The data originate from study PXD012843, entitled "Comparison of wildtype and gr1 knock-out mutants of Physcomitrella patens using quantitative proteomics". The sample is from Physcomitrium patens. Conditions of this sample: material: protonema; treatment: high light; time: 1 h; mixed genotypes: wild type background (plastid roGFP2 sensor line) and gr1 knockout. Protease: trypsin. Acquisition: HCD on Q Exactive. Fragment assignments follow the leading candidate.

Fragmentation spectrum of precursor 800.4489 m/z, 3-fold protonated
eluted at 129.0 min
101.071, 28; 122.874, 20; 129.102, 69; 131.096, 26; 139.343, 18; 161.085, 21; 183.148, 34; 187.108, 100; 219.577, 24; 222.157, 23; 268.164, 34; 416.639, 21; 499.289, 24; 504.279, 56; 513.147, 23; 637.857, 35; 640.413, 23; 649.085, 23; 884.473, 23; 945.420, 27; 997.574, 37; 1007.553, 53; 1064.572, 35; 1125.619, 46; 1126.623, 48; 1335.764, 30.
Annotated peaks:
187.108,y2
504.279,y10^2
1007.553,y10
1126.623,b11 isotope
1125.619,b11
997.574,b10
1064.572,y11
637.857,y13^2
268.164,internal-PLG
1335.764,b13
101.071,imm. Q
499.289,b10^2
Proposed sequence: KIIGEVSQAAQPLGPPLAQDAKPA
Estimated probability: 0.90
Not ruled out: none found
Mods: none; Formula: C107H179N29O33; Calculated mass: 2398.3220 Da; Measured neutral mass: 2398.325 Da; Order not shown by the fragments: K1-A10, P12-L13, P15-K22, P23-A24